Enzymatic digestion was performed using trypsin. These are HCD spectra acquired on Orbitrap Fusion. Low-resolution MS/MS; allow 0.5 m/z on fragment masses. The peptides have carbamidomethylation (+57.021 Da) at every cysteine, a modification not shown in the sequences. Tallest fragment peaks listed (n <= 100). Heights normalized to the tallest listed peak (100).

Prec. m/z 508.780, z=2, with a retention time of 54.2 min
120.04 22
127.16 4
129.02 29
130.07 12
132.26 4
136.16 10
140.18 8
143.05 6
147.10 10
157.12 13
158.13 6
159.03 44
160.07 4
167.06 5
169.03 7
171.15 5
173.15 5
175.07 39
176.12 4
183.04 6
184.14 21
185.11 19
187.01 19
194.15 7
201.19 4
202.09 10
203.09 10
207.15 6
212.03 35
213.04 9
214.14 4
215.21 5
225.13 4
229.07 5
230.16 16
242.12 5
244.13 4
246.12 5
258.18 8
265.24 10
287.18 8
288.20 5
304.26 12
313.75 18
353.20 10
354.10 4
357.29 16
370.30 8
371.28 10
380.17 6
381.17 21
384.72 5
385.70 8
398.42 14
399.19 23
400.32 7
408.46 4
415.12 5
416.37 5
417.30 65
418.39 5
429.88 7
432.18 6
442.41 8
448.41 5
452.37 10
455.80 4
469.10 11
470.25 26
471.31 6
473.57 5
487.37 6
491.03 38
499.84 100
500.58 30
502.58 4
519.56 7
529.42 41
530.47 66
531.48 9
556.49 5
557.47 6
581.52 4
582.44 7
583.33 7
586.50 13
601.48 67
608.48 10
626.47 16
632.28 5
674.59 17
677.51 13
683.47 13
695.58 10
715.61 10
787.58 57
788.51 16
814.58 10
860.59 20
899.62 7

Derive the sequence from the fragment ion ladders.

Precursor m/z 508.780 at 2+ works out to 1015.545 Da neutral mass.

Stepping through the y ions from the C-terminus, beginning from water plus a proton (19.018):
y1 175.07: +156.05 = R
y2 304.26: +129.19 = E
y3 417.30: +113.04 = L/I
y4 530.47: +113.17 = L/I
y5 601.48: +71.01 = A
y6 787.58: +186.10 = W
The whole peptide (MH+) lies 228.97 above the last y ion, matching a gap, perhaps D + N, or K/Q + T

From the N-terminus, the b series, with one proton (1.007) as its origin:
b2 230.16: +229.15 = a gap, perhaps D + N, or K/Q + T
b4 487.37: +257.21 = a gap, perhaps A + W, or C(+57.02) + P, or E + K/Q, or R + T

Result: [229.15 Da]WALLER, incomplete where a mass is shown. I and L are not distinguished.

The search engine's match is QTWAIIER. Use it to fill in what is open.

QT accounts for the 229.15 gap (calc. 229.106).
The peptide's calculated mass is 1015.545 Da.

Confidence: 99%
Labelled peaks:
- y1, 175.07
- y2, 304.26
- y3, 417.30
- y4, 530.47
- y5, 601.48
- y6, 787.58
- b2, 230.16
- b4, 487.37
- y1-H2O, 157.12
- y2-NH3, 287.18
- b2-H2O, 212.03
- b3-NH3, 399.19
- b4-NH3, 470.25
- b5-H2O, 582.44
- b6-H2O, 695.58
- a2, 202.09
- precursor-H2O++, 499.84
- Imm-W, 159.03
- y3 M+1, 418.39
- b4-NH3 M+1, 471.31
- y4 M+1, 531.48
- y6 M+1, 788.51